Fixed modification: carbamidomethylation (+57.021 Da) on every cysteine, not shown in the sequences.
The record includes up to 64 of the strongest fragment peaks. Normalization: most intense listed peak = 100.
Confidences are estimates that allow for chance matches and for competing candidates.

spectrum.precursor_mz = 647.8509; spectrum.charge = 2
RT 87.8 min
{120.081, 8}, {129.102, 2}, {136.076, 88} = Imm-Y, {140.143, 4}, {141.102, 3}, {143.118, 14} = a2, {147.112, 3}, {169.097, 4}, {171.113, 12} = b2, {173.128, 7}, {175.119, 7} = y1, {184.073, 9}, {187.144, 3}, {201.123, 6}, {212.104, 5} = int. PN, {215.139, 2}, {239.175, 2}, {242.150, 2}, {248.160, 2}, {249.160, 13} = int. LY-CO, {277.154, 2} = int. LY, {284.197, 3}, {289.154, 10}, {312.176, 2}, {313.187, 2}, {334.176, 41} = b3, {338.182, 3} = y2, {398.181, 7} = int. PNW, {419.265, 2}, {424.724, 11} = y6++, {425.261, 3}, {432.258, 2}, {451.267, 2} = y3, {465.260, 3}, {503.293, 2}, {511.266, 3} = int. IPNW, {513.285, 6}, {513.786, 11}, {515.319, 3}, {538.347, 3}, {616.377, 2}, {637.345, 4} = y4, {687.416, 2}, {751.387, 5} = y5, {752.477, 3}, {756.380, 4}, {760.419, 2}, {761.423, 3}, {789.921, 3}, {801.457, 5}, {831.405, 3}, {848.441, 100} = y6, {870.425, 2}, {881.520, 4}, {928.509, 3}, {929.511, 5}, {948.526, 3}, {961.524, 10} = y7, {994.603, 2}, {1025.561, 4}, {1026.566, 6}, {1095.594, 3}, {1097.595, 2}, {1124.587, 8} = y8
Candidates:
* GLYIPNWIYR (high, 99%)
Mods: none; Elemental formula: C64H91N15O14; Precursor error: +0.2 ppm; Matched intensity: 66%; Bond coverage: 8 of 9; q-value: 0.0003; Protein match: ER lumen protein-retaining receptor (A0A0F7SH16); Residues: 162-171; Order not fixed by the main ion series: G1-L2

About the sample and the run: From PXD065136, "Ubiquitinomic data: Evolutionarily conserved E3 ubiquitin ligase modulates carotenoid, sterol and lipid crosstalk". Origin (species): Phaffia rhodozyma. Proteins were extracted from 12 h cultures in urea buffer, alkylated with iodoacetamide, digested with trypsin and desalted on C18. K-ε-GG peptides were enriched by antibody. Analysis used nanoLC C18 on a Q Exactive HF-X in positive mode, DDA top20 with HCD. Recorded for this sample: strain: CBS 6938; material: cells; time: 12 h culture; extract: K-ε-GG ubiquitin remnant peptide enrichment. The proteins underwent trypsin digestion. Acquired on Q Exactive HF-X with HCD.